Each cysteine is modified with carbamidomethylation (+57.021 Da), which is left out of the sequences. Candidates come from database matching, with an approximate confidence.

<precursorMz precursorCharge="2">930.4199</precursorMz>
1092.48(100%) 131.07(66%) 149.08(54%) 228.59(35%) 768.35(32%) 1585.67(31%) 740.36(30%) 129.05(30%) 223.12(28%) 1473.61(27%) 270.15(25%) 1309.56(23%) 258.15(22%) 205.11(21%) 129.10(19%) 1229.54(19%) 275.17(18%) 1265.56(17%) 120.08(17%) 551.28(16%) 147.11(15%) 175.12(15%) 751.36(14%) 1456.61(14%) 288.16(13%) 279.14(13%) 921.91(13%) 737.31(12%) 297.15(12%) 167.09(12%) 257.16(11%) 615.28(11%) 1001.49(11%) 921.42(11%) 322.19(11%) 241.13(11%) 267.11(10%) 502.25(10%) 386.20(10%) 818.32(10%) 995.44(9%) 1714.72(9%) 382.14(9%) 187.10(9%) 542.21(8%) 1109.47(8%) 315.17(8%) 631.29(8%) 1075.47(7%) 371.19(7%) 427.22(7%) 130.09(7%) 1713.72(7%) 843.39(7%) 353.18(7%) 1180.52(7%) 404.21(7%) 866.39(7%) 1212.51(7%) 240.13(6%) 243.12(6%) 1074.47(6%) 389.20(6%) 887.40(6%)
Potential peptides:
1. SSLVDEHPEDAEFEQK [99%]
PTMs: none; Chemical formula: C79H118N20O32; Monoisotopic mass: 1858.8221 Da; Bond coverage: 14 of 15; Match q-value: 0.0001
Peak assignments: [(120.08, "immonium F"), (129.10, "y1-H2O"), (130.09, "y1-NH3"), (147.11, "y1"), (257.16, "y2-H2O"), (258.15, "y2-NH3"), (267.11, "internal-EH"), (270.15, "b3-H2O"), (275.17, "y2"), (288.16, "b3"), (382.14, "internal-DEH"), (386.20, "y3-H2O"), (404.21, "y3"), (502.25, "b5"), (542.21, "internal-PEDAE"), (551.28, "y4"), (615.28, "y10²⁺"), (631.29, "b6"), (737.31, "y12²⁺"), (740.36, "a7"), (751.36, "y6"), (768.35, "b7"), (843.39, "y14²⁺"), (866.39, "y7"), (921.42, "parent-H2O²⁺"), (921.91, "parent-NH3²⁺"), (995.44, "y8"), (1074.47, "y9-H2O"), (1075.47, "y9-NH3"), (1092.48, "y9"), (1109.47, "b10"), (1180.52, "b11"), (1212.51, "y10-NH3"), (1229.54, "y10"), (1309.56, "b12"), (1456.61, "b13"), (1473.61, "y12"), (1585.67, "b14"), (1713.72, "b15"), (1714.72, "b15 iso1")]

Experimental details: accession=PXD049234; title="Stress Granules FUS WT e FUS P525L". In terms of species, the sample is from Homo sapiens. Sample conditions: material: stress granule immunoprecipitate; genotype: FUS wild type; treatment: anti-GFP pull-down (GFP-G3BP1); stress: sodium arsenite 0.5 mM. Digestion of the proteins employed trypsin. Spectra were acquired by HCD fragmentation; the instrument was Orbitrap Exploris 480.